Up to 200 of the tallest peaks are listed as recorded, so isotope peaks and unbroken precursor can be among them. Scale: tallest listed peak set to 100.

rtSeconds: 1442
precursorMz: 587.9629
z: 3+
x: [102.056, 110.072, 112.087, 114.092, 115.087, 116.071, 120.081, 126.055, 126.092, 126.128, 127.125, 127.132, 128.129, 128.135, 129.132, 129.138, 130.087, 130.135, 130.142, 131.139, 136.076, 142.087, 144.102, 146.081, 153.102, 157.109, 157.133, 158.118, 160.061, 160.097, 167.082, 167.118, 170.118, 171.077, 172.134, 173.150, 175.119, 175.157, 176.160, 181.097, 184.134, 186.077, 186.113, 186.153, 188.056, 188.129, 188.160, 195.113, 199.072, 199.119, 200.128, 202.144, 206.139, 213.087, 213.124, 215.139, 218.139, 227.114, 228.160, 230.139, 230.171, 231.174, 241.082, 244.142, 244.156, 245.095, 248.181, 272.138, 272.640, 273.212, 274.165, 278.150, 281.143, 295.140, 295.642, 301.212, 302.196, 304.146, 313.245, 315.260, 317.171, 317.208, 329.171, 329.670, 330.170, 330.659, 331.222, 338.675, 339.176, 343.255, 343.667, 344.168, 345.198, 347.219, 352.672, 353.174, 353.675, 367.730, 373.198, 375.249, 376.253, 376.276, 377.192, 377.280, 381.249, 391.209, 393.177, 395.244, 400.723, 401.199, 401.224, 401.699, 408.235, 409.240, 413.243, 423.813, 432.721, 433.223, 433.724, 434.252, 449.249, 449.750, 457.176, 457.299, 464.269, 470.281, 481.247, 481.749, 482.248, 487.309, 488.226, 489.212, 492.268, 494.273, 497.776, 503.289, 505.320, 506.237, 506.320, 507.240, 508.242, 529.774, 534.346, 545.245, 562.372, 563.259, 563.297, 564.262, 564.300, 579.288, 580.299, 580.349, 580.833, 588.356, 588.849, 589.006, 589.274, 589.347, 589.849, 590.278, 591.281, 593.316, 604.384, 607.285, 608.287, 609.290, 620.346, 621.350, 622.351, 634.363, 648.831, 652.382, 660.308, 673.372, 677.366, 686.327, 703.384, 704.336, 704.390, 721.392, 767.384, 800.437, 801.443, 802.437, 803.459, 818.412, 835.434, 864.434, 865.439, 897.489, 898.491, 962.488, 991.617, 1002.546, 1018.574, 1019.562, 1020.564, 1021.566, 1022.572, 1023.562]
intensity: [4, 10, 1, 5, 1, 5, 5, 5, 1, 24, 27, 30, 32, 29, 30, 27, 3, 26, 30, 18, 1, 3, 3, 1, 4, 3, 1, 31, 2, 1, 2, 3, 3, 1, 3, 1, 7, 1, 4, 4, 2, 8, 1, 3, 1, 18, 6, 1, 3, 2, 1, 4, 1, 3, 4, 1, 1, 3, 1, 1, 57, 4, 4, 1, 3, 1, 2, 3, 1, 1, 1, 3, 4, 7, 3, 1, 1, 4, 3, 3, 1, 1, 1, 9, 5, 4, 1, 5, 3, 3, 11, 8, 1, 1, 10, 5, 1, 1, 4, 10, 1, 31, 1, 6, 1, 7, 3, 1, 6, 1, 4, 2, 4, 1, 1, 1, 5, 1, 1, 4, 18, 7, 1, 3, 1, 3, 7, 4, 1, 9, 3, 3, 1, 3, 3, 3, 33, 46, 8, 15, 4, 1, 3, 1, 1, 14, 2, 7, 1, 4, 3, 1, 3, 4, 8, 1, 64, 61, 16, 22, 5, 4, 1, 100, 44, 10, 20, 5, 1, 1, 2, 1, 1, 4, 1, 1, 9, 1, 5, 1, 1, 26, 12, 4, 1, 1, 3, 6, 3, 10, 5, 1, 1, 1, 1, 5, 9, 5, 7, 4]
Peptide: RSFDTPPPPM[+15.9949]DEK[+229.1629]
Match confidence: high
Not ruled out: RSFDTPPPP[+15.9949]MDEK[+229.1629] [very low]
Positional isomers that this scan does not fully resolve.
Theoretical neutral mass: 1760.8606 Da
Error: +3.5 ppm
Share of listed intensity explained: 63%
Bond coverage: 11 of 12
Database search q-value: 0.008
Protein: Phosphoglycerate mutase 2 (Pgam2, O70250)
Residues: 117-129
Protein's organism: Mus musculus
Fragment annotation under the best match:
102.056,immonium E
112.087,immonium R-NH3
120.081,immonium F
126.128,reporter
127.125,reporter
127.132,reporter
128.129,reporter
128.135,reporter
129.132,reporter
129.138,reporter
130.135,reporter
130.142,reporter
131.139,reporter
167.118,internal PP-CO
195.113,internal PP
227.114,b2-NH3
230.171,tag ion
231.174,tag ion iso1
244.142,b2
244.156,y2-H2O++
245.095,internal PM[+15.9949]
295.140,b5-H2O++
295.642,b5-H2O++ iso1
304.146,b5++
343.667,b6-H2O++
344.168,b6-H2O++ iso1
352.672,b6++
353.174,b6++ iso1
353.675,b6++ iso2
373.198,b3-H2O
376.276,y1
377.280,y1 iso1
391.209,b3
400.723,y5-CH4SO++
401.199,b7++
401.224,y5-CH4SO++ iso1
432.721,y5++
433.223,y5++ iso1
433.724,y5++ iso2
449.249,y6-CH4SO++
449.750,y6-CH4SO++ iso1
457.176,internal PPM[+15.9949]D
481.247,y6++
481.749,y6++ iso1
482.248,y6++ iso2
487.309,y2-H2O
488.226,b4-H2O
489.212,b4-NH3
497.776,y7-CH4SO++
505.320,y2
506.237,b4
506.320,y2 iso1
507.240,b4 iso1
508.242,b4 iso2
529.774,y7++
563.259,b10-NH3++
579.288,a5
607.285,b5
608.287,b5 iso1
609.290,b5 iso2
620.346,y3
621.350,y3 iso1
622.351,y3 iso2
703.384,y4-CH4SO
704.336,b6
704.390,y4-CH4SO iso1
767.384,y4
800.437,y5-CH4SO
801.443,y5-CH4SO iso1
864.434,y5
865.439,y5 iso1
897.489,y6-CH4SO
898.491,y6-CH4SO iso1

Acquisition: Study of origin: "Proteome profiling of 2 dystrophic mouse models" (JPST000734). The sample analysed here came from Mus musculus. Sample details: strain: C57BL/6 background; material: tibialis anterior muscle; health: mixed: healthy and Duchenne muscular dystrophy models; time: 16 weeks of age; multiplexed genotypes: wild type, mdx, mdx52 (3 mice each); fraction: IEF fraction 57. The enzyme used for digestion was trypsin. Instrument: Q Exactive (fragmentation by HCD).